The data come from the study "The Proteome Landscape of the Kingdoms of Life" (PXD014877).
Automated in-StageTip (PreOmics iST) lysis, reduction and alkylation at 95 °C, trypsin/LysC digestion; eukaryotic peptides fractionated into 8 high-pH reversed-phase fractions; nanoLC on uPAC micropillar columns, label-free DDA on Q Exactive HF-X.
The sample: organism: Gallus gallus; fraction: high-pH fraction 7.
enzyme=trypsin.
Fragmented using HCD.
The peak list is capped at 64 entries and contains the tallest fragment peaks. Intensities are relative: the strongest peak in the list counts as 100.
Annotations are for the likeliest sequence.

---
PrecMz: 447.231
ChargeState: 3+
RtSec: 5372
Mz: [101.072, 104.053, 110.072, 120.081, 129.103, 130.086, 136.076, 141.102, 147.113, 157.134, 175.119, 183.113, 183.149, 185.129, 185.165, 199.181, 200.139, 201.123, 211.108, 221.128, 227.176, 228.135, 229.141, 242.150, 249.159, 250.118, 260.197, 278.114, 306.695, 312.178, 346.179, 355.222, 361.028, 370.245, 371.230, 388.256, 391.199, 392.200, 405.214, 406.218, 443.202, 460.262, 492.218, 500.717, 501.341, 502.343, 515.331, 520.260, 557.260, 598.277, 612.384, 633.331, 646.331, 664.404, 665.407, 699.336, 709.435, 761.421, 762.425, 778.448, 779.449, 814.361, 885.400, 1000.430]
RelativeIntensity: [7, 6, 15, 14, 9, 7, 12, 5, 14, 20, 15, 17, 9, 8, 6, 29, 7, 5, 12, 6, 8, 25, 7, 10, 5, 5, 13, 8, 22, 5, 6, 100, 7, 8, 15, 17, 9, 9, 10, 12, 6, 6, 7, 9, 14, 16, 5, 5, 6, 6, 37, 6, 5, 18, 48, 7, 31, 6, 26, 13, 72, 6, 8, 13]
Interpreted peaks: 175.119 [y1] | 312.178 [y2] | 699.336 [y5] | 814.361 [y6] | 885.400 [y7] | 443.202 [y7^2] | 1000.430 [y8] | 500.717 [y8^2] | 557.260 [y9^2] | 227.176 [b2] | 199.181 [a2] | 110.072 [imm(H)]
Suggested sequence: LLIDADNC[Carbamidomethyl]LHR
ID confidence: highly likely
Runners-up: none in contention
Modified residues: carbamidomethylation on C8
Molecular formula: C56H94N18O18S
Calculated mass: 1338.6714 Da
Share of listed intensity explained: 14%
Cleavages seen: 7 of 10
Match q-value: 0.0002
Taxon: Gallus gallus
Observed mass: 1338.671 Da